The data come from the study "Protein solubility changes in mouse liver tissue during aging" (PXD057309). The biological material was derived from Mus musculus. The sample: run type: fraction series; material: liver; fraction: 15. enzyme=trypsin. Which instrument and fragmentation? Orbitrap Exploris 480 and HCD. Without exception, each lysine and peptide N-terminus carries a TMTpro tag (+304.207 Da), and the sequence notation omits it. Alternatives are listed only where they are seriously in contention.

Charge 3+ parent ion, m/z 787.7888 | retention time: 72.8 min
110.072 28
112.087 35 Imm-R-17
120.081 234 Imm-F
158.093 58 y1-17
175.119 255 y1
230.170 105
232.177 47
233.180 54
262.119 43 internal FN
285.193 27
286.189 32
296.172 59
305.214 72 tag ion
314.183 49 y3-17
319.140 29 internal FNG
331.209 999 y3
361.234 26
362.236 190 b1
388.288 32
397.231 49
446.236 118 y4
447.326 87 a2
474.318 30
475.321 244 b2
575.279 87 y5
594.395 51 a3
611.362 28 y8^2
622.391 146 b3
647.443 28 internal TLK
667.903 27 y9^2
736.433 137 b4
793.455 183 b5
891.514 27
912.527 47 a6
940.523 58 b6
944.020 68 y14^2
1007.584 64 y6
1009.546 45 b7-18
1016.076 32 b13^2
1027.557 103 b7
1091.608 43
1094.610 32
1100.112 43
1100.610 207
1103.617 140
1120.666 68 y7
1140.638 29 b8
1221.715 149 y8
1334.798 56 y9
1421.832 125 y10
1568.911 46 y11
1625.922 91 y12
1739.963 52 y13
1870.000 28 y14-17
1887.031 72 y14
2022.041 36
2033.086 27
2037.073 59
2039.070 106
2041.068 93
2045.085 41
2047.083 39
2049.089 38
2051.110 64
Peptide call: GIFNGFSITLKEDGVR [99%]
Molecular formula: C95[13C]14H175N23[15N]4O30
Theoretical neutral mass: 2360.3349 Da
Explained intensity: 74%
Bond coverage: 14 of 15
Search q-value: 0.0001
Species: Mus musculus
Order not fixed by the main ion series: G14-V15